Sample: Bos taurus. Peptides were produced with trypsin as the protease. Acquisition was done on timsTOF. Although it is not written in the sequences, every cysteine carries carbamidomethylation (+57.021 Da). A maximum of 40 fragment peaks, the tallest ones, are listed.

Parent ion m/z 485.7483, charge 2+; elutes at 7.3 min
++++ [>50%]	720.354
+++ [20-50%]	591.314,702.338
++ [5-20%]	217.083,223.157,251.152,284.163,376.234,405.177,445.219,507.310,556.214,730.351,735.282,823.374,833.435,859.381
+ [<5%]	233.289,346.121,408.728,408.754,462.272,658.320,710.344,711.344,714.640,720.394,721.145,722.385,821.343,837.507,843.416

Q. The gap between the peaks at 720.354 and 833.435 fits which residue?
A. Observed difference: 113.081. Matching residue: leucine or isoleucine (L/I). Residue mass: 113.084.

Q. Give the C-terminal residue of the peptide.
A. R = arginine.

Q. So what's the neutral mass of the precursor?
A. The expression (m/z − 1.00728) × 2 evaluates to 969.482 Da.

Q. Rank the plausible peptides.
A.
  HLEESISR, very strong, 99%

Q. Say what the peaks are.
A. 720.35: y6; 702.34: y6-H2O; 591.31: y5; 251.15: b2; 833.44: y7; 217.08: internal ES; 223.16: a2; 462.27: y4

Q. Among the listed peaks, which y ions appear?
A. y4, y5, y6 and y7.

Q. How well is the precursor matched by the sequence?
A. The calculated value is m/z 485.7513, and the resulting error is -6.1 ppm.